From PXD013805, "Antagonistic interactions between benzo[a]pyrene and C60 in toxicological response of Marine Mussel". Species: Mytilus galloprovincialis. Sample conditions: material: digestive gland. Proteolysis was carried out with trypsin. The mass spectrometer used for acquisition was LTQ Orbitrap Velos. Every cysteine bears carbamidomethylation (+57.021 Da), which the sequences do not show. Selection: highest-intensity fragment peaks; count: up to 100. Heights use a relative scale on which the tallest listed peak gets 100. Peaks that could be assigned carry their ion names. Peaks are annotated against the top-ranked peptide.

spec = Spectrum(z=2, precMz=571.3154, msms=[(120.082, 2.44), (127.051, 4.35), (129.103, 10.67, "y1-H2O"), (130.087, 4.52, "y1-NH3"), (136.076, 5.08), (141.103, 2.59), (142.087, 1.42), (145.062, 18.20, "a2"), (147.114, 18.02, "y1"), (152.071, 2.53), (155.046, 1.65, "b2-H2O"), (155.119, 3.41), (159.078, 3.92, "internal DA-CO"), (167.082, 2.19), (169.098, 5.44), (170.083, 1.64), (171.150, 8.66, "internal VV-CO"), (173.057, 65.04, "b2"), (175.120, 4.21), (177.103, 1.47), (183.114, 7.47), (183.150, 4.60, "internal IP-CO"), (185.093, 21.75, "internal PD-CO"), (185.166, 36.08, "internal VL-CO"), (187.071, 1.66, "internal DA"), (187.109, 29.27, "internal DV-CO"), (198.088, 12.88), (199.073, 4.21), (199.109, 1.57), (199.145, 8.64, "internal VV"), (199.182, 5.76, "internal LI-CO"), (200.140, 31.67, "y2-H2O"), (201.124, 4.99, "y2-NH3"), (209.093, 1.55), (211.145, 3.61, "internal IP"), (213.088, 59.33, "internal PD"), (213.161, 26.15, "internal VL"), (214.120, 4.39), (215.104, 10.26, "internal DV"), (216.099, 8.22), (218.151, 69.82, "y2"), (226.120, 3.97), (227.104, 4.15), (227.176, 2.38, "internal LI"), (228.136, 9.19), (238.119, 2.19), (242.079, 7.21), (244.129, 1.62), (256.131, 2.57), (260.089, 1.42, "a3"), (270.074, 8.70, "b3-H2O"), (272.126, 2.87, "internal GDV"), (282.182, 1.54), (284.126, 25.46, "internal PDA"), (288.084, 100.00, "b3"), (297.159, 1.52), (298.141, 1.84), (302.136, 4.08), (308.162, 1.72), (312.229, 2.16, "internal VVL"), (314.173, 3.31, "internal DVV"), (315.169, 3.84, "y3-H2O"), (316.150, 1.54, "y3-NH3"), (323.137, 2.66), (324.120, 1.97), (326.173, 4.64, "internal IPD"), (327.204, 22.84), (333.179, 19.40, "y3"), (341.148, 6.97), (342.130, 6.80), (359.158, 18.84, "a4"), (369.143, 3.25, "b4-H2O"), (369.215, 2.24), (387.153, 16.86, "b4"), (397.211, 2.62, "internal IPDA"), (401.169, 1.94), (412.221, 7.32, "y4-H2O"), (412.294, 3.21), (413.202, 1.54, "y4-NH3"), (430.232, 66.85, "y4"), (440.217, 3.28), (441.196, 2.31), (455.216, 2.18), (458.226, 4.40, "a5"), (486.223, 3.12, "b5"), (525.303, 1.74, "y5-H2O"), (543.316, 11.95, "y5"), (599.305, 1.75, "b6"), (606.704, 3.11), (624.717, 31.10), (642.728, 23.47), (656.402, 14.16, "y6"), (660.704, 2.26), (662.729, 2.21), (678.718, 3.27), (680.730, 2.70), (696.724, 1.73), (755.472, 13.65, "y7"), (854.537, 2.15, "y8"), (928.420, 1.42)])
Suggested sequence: N(+0.98)GDVVLIPDAK
How sure: low, 50%
Other candidates: N(+0.98)GDVVLLPDAK, low, 50%
Leucine and isoleucine cannot be told apart here.
Measured neutral mass: 1140.616 Da